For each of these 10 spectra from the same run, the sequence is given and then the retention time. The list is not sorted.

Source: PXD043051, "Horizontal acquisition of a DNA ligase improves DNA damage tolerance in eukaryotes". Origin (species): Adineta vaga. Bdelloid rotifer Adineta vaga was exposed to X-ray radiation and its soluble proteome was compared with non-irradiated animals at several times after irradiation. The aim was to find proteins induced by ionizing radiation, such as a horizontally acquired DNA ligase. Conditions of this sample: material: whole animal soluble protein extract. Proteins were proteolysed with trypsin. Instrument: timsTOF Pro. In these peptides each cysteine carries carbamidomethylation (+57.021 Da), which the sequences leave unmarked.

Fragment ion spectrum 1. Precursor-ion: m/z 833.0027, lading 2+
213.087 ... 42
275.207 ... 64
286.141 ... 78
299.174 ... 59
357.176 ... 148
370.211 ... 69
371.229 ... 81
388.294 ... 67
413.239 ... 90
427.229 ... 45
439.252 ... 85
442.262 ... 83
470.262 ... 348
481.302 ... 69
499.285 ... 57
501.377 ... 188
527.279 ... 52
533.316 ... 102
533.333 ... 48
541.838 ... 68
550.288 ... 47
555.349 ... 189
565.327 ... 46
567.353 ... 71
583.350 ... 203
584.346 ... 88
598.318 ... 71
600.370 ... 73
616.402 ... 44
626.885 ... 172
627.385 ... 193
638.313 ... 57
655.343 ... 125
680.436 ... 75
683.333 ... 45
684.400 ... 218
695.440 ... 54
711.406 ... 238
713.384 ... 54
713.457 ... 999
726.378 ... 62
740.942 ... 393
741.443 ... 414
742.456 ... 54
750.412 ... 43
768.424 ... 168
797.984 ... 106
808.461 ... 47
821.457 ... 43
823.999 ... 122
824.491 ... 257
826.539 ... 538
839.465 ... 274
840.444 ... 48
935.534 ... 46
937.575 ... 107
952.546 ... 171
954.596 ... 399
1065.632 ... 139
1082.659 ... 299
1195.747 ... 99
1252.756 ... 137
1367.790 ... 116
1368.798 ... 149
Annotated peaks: {"y_6": 713.46, "y_7": 826.54, "y_13++ isotope": 741.44, "y_8": 954.60, "y_13++": 740.94, "b_5": 470.26, "y_9": 1082.66, "b_8": 839.47, "p-NH3++": 824.49, "b_7": 711.41, "y_12++": 684.40, "b_6": 583.35, "y_11++ isotope": 627.39, "a_6": 555.35, "y_4": 501.38, "y_11++": 626.89, "b_9": 952.55, "y_12 isotope": 1368.80, "y_9-NH3": 1065.63, "y_11": 1252.76, "p-H2O++": 824.00, "y_12": 1367.79, "y_8-NH3": 937.58, "y_9-NH3++": 533.32, "y_10": 1195.75, "b_4": 413.24, "int(LPDL)": 439.25, "int(IDG)": 286.14, "int(PDLIK)": 567.35, "int(LQQ)": 370.21, "y_9++": 541.84, "y_3": 388.29, "y_2": 275.21, "int(GLQ)": 299.17, "y_6-H2O": 695.44, "b_6-H2O": 565.33, "int(GLQQ)": 427.23, "y_5": 616.40, "b_8-H2O": 821.46, "int(PD)": 213.09}
Rank 1: AIIDGLQQLPDLIKK
Confidence: very strong
Elution time: 76.5 minutes

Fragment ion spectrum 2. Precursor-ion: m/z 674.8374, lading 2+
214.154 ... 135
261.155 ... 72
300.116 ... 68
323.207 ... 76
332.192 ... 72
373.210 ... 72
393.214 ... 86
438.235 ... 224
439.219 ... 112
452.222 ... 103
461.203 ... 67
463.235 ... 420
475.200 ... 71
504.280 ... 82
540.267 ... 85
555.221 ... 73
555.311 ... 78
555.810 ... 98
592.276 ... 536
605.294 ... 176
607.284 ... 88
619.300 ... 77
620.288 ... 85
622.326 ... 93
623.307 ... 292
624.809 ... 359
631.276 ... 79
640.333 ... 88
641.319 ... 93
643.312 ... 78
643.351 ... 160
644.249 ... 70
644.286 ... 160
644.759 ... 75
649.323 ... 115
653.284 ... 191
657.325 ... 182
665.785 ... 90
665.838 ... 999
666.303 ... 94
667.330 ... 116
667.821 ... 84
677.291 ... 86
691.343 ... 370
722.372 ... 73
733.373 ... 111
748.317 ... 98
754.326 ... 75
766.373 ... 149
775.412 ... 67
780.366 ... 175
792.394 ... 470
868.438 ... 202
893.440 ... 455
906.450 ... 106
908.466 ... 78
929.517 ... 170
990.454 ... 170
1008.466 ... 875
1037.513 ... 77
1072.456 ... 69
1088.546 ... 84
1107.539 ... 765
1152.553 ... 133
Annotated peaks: {"p-H2O++": 665.84, "y_9": 1008.47, "y_10": 1107.54, "y_5": 592.28, "y_7": 792.39, "y_8": 893.44, "y_4": 463.24, "y_6": 691.34, "b_4-H2O": 438.24, "b_8-H2O": 868.44, "y_9-H2O": 990.45, "a_2": 214.15, "b_4-NH3": 439.22, "b_6-NH3": 641.32, "b_6-H2O": 640.33, "b_5-NH3": 540.27, "b_3-H2O": 323.21, "y_3": 332.19, "y_2": 261.16}
Rank 1: QLVDTTVEMANK
Confidence: strong
Elution time: 39.6 minutes

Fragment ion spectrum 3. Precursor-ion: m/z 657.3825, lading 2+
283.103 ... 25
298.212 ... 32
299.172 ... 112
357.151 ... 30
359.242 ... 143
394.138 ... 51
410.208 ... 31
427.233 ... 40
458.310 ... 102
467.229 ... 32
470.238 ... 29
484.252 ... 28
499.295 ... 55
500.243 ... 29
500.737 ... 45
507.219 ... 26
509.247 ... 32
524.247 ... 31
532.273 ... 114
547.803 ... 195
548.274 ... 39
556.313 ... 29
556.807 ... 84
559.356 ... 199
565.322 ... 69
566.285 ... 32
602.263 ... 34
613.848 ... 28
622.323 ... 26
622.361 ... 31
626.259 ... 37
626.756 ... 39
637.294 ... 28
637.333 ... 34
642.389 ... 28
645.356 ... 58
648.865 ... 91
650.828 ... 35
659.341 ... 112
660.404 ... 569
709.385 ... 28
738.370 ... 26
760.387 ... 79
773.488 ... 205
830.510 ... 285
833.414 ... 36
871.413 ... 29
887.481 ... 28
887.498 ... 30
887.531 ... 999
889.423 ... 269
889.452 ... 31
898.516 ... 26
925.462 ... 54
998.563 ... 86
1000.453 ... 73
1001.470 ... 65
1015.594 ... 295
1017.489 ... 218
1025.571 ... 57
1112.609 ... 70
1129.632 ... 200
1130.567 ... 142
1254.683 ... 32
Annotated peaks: {"y_9": 887.53, "y_6": 660.40, "y_10": 1015.59, "y_8": 830.51, "y_7": 773.49, "y_11": 1129.63, "y_5": 559.36, "y_3": 359.24, "b_3": 299.17, "y_4": 458.31, "p-NH3++": 648.87, "y_10-NH3": 998.56, "y_11-NH3++": 556.81, "y_11-NH3": 1112.61, "y_11++": 565.32, "y_10-H2O++": 499.30, "b_4": 427.23, "b_7-NH3": 637.33, "b_5-NH3": 467.23, "b_6-NH3": 524.25, "b_4-NH3": 410.21, "int(NQGG)": 357.15, "y_11-H2O++": 556.31, "y_6-H2O": 642.39, "b_5": 484.25}
Rank 1: AINQGGLTTVAIR
Confidence: very strong
Elution time: 41.6 minutes

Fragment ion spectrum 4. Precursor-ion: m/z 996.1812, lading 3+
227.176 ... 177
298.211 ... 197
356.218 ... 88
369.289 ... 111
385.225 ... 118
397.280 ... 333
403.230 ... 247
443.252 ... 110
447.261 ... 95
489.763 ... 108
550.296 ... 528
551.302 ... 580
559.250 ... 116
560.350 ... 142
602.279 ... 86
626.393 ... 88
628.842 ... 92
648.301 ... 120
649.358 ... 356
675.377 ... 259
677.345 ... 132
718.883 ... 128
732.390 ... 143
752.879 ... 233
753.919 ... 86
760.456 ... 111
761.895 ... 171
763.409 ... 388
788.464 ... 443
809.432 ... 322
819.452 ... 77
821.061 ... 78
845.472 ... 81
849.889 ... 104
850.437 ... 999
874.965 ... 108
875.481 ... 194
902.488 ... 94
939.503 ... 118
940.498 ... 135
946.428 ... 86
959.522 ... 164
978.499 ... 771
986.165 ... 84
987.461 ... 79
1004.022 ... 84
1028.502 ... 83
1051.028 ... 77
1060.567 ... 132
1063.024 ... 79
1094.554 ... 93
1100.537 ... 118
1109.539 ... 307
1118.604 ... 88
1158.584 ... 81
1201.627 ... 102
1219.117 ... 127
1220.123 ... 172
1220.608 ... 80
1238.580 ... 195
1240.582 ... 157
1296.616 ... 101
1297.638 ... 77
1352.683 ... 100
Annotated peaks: {"y_7": 850.44, "y_8": 978.50, "y_4": 550.30, "b_7": 788.46, "y_6": 763.41, "y_5": 649.36, "b_4": 397.28, "y_9": 1109.54, "b_6": 675.38, "y_3": 403.23, "b_3": 298.21, "y_10": 1238.58, "b_2": 227.18, "b_10": 959.52, "b_5": 560.35, "b_11": 1060.57, "y_3-H2O": 385.23, "a_7": 760.46, "int(SILE)": 443.25, "int(IAVY)": 447.26, "b_9": 902.49, "int(ILE)": 356.22, "b_8": 845.47, "y_19-NH3++": 1063.02}
Rank 1: IIAVYDLGGGTFDISILEMQSNVFEVR
Confidence: very strong
Elution time: 104.8 minutes

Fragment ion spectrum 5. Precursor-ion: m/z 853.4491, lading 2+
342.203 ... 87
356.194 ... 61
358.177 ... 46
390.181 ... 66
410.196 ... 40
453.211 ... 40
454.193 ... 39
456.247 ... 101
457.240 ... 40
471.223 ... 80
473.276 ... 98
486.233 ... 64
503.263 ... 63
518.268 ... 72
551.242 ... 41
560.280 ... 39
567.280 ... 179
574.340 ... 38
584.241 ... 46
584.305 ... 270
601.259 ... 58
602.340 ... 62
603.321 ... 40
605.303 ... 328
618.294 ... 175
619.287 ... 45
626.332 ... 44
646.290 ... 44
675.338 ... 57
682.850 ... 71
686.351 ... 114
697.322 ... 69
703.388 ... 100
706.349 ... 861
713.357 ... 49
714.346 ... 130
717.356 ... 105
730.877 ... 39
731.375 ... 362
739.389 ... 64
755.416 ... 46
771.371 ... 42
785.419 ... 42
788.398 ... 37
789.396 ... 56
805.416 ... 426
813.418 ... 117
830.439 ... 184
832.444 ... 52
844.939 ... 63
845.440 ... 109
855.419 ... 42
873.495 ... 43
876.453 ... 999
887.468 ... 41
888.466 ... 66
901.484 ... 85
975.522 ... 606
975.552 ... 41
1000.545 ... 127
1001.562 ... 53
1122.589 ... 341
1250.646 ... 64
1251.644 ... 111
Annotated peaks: {"y_9": 876.45, "y_7": 706.35, "y_10": 975.52, "y_8": 805.42, "b_6": 731.38, "y_11": 1122.59, "y_6": 605.30, "b_5": 584.31, "b_7": 830.44, "b_5-NH3": 567.28, "b_6-NH3": 714.35, "b_9": 1000.55, "b_7-NH3": 813.42, "p-NH3++ isotope": 845.44, "b_4": 456.25, "b_3": 342.20, "b_8": 901.48, "int(DINQ)": 471.22, "y_5": 518.27, "y_13++": 682.85, "y_14++": 739.39, "y_12": 1250.65, "int(INQF)": 503.26, "p-NH3++": 844.94, "int(INQ)": 356.19, "b_6-H2O": 713.36, "y_14-NH3++": 730.88, "y_8-NH3": 788.40}
Rank 1: LDINQFVAVTSSNAAR
Confidence: very strong
Elution time: 70.4 minutes

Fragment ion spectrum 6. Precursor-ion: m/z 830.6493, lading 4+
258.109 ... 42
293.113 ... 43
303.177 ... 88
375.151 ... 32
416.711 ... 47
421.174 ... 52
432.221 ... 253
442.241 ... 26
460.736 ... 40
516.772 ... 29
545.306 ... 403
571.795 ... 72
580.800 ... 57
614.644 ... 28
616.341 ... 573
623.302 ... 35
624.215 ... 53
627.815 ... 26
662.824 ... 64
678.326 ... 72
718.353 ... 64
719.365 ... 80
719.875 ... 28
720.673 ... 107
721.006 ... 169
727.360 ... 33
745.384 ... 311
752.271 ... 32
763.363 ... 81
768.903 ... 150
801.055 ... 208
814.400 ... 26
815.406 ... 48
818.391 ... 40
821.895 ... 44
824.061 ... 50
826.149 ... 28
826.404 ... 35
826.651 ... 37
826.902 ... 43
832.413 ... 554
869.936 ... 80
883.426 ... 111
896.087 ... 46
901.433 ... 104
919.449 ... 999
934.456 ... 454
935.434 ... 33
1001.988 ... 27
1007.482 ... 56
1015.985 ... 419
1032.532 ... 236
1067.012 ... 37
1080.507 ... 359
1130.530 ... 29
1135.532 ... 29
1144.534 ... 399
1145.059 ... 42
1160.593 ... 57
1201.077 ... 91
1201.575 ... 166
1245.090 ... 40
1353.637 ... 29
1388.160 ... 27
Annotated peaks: {"y_9": 919.45, "y_6": 616.34, "y_8": 832.41, "b_16++": 934.46, "b_17++": 1015.99, "y_5": 545.31, "b_19++": 1144.53, "b_18++": 1080.51, "y_7": 745.38, "y_4": 432.22, "y_10": 1032.53, "b_20+++": 801.06, "b_18+++ isotope": 721.01, "b_20++ isotope": 1201.58, "b_13++": 768.90, "b_18+++": 720.67, "y_9-H2O": 901.43, "b_20++": 1201.08, "y_3": 303.18, "b_19+++": 763.36, "b_12++": 719.37, "b_15++": 869.94, "y_11-H2O++": 571.80, "b_11++": 662.82, "b_6": 718.35, "y_11++": 580.80, "y_11": 1160.59, "b_17-NH3++": 1007.48, "int(YEQ)": 421.17, "b_7": 815.41, "y_8++": 416.71, "int(EY)": 293.11, "p-NH3++++ 2nd isotope": 826.90, "int(EQ)": 258.11, "p-NH3++++ isotope": 826.65, "y_19++": 1067.01, "p-NH3++++": 826.40, "b_16+++": 623.30, "int(SSEA)": 375.15, "y_10++": 516.77, "b_19-H2O++": 1135.53, "p-H2O++++": 826.15, "b_24++": 1388.16, "b_4": 442.24, "y_8-H2O": 814.40}
Rank 1: ARVDEFPLCVHLVSDEYEQLSSEALEAGR
Confidence: very strong
Elution time: 86.9 minutes

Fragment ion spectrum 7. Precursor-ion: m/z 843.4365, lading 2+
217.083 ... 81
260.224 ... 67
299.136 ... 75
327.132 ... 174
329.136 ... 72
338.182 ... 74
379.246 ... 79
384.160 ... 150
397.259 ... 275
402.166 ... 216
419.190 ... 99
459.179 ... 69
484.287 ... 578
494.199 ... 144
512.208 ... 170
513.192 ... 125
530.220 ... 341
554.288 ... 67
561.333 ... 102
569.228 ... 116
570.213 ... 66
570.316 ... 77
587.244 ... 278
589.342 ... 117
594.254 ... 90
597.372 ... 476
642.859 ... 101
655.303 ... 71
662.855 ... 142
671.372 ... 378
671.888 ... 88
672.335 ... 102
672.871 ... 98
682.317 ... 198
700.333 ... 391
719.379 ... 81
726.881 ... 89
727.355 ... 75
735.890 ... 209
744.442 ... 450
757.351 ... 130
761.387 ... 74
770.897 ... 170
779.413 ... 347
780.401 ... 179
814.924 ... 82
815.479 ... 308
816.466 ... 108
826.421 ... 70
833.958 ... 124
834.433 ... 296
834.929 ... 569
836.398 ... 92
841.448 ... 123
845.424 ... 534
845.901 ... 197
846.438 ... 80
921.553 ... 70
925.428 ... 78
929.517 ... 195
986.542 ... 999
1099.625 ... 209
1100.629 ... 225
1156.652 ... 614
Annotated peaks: {"y_9": 986.54, "y_11": 1156.65, "y_4": 484.29, "p-NH3++": 834.93, "y_5": 597.37, "y_6": 744.44, "b_8": 700.33, "y_13++": 671.37, "y_15++": 779.41, "b_6": 530.22, "y_7": 815.48, "p-H2O++": 834.43, "b_7": 587.24, "y_3": 397.26, "y_10 isotope": 1100.63, "b_5": 402.17, "y_14++": 735.89, "y_10": 1099.63, "b_8-H2O": 682.32, "y_8": 929.52, "b_4-H2O": 327.13, "b_6-H2O": 512.21, "y_15-NH3++": 770.90, "y_13-NH3++": 662.86, "b_9": 757.35, "b_6-NH3": 513.19, "b_7-H2O": 569.23, "a_8": 672.34, "y_12++": 642.86, "y_14-H2O++": 726.88, "y_16++": 814.92, "int(SE)": 217.08, "y_3-H2O": 379.25, "y_11-NH3++": 570.32, "int(LSH)": 338.18, "b_16-H2O++": 761.39, "b_7-NH3": 570.21}
Rank 1: GASEGQGLGNAFLSHIK
Confidence: very strong
Elution time: 49.8 minutes

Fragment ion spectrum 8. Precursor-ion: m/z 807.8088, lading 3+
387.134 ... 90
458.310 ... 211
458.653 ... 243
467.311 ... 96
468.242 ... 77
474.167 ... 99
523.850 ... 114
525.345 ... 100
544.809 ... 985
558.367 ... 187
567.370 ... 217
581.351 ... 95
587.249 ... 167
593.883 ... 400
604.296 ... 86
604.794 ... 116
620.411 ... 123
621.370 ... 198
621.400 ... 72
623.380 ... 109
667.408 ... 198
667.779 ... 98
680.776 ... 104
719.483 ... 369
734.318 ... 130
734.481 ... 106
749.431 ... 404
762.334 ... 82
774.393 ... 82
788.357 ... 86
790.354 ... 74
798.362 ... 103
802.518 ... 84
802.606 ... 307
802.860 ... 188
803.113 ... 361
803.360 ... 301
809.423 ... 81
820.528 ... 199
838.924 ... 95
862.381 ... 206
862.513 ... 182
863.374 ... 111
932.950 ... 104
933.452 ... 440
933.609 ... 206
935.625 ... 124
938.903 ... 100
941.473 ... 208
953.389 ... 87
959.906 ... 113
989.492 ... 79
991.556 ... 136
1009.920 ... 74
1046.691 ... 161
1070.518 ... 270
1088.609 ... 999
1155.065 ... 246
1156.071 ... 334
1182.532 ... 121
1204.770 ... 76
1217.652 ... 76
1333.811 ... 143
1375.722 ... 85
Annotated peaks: {"y_9": 1088.61, "y_9++": 544.81, "y_6": 749.43, "b_12-H2O++": 593.88, "b_7": 719.48, "b_11++": 567.37, "y_4": 458.31, "b_9": 933.61, "b_8": 820.53, "y_5": 621.37, "b_13++": 667.41, "b_11-H2O++": 558.37, "y_7": 862.51, "b_10": 1046.69, "b_13": 1333.81, "y_8": 991.56, "b_6": 620.41, "b_10++": 523.85, "b_9++": 467.31, "y_12": 1375.72, "b_8-H2O": 802.52, "int(PEIQ)": 468.24, "y_10": 1217.65, "b_12": 1204.77, "int(PPLVTL)": 621.40}
Rank 1: KLAPPLVTLLSAEPEIQYVALR
Confidence: very strong
Elution time: 93.5 minutes

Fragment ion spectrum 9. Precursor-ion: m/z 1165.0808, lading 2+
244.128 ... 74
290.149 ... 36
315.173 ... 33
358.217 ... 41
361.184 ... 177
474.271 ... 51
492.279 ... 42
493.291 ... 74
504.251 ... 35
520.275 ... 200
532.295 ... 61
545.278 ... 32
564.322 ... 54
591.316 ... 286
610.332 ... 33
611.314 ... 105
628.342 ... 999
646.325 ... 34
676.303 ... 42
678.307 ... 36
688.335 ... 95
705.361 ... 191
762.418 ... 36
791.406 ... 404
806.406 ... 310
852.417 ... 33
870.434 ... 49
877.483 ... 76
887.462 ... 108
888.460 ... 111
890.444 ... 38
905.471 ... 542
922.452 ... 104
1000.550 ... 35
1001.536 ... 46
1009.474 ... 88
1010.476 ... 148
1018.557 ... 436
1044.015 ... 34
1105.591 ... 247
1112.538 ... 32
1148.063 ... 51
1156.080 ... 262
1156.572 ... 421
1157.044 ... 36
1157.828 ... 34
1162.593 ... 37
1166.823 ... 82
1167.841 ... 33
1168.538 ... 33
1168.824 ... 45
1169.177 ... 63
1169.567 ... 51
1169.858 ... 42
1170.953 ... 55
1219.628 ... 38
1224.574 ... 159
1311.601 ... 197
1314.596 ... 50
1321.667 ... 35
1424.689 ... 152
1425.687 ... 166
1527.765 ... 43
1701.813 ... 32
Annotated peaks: {"y_6": 628.34, "b_8": 905.47, "b_9": 1018.56, "p-NH3++": 1156.57, "y_7": 791.41, "b_7": 806.41, "b_5": 591.32, "p-H2O++": 1156.08, "b_10": 1105.59, "b_4": 520.28, "y_13": 1311.60, "b_6": 705.36, "y_3": 361.18, "y_14 isotope": 1425.69, "y_12": 1224.57, "y_14": 1424.69, "b_8-NH3": 888.46, "b_8-H2O": 887.46, "y_6-NH3": 611.31, "y_8": 922.45, "b_6-NH3": 688.34, "y_9": 1009.47, "a_8": 877.48, "b_2": 244.13, "y_4": 474.27, "b_9-NH3": 1001.54, "a_4": 492.28, "b_12": 1219.63, "b_11": 1162.59, "y_2": 290.15, "b_9-H2O": 1000.55, "y_6-H2O": 610.33, "b_16": 1701.81}
Rank 1: KDLYANTVLSGGTSMYPGIADR
Confidence: very strong
Elution time: 63.3 minutes

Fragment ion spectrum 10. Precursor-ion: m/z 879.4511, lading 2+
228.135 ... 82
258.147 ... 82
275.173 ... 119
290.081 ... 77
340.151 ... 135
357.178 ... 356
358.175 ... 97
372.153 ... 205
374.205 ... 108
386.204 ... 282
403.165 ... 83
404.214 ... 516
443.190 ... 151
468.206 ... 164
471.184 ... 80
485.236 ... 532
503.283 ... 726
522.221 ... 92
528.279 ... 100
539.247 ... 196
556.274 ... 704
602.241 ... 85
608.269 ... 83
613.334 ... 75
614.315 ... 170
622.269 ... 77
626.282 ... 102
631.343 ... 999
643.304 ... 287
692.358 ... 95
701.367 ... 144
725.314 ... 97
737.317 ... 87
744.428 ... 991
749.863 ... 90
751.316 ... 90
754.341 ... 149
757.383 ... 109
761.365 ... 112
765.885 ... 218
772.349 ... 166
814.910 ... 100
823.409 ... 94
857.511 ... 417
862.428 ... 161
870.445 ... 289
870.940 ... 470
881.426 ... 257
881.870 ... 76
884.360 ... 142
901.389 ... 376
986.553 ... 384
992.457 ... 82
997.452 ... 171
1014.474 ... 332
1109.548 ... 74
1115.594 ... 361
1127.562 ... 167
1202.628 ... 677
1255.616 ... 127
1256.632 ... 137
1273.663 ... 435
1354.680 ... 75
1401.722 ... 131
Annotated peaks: {"y_5": 631.34, "y_6": 744.43, "y_4": 503.28, "b_5": 556.27, "y_10": 1202.63, "b_4": 485.24, "y_3": 404.21, "p-NH3++": 870.94, "y_11": 1273.66, "y_7": 857.51, "y_8": 986.55, "b_8": 901.39, "y_9": 1115.59, "b_3": 357.18, "b_9": 1014.47, "p-H2O++": 870.45, "b_6": 643.30, "y_3-H2O": 386.20, "y_13++": 765.89, "int(NEQ)": 372.15, "b_5-NH3": 539.25, "b_9-NH3": 997.45, "y_5-NH3": 614.32, "b_10": 1127.56, "b_7": 772.35, "b_4-NH3": 468.21, "int(NEQA)": 443.19, "b_7-H2O": 754.34, "y_12++": 701.37, "b_8-NH3": 884.36, "y_11-NH3": 1256.63, "b_3-NH3": 340.15, "y_12": 1401.72, "b_11": 1255.62, "y_2": 275.17, "b_6-NH3": 626.28, "a_5": 528.28, "y_12-H2O++": 692.36, "b_2": 228.14, "y_2-NH3": 258.15, "y_5-H2O": 613.33, "b_12": 1354.68, "b_10-H2O": 1109.55}
Rank 1: LNEQASEEILQVEQK
Confidence: very strong
Elution time: 48.3 minutes